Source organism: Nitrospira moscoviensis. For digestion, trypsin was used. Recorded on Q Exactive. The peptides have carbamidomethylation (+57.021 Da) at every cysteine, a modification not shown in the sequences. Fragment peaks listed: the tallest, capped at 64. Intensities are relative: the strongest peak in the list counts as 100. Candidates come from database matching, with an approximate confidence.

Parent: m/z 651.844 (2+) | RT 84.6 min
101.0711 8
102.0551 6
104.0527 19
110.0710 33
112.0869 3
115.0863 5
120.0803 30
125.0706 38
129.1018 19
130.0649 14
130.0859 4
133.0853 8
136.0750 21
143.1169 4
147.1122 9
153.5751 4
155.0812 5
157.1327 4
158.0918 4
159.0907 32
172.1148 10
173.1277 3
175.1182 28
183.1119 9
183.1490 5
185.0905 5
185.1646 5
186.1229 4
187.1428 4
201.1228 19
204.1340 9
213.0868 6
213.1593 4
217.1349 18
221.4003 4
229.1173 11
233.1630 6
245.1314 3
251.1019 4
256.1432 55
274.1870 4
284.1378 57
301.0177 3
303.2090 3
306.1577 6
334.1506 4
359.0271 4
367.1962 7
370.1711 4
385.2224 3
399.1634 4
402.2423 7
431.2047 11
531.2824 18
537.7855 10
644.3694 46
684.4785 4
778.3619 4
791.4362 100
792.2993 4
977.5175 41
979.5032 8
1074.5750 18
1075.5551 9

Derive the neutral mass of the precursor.
1301.673 Da. Working: subtract the proton mass 1.00728 from the m/z, then multiply by 2.

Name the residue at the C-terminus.
Arginine (R)

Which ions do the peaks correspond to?
175.1182: y1; 274.1870: y2; 402.2423: y3; 531.2824: y4; 644.3694: y5; 791.4362: y6; 977.5175: y7; 1074.5750: y8; 537.7855: y8++; 229.1173: b2; 158.0918: y1-NH3; 385.2224: y3-NH3; 201.1228: a2; 185.0905: DP-CO internal; 213.0868: DP internal; 256.1432: PW-CO internal; 284.1378: PW internal; 306.1577: WF-CO internal; 334.1506: WF internal; 399.1634: DPW internal; 431.2047: PWF internal; 101.0711: imm Q; 102.0551: imm E; 112.0869: imm R-NH3; 120.0803: imm F; 159.0907: imm W

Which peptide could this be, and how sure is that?
- IDPWFLEQVR (confidence 99%)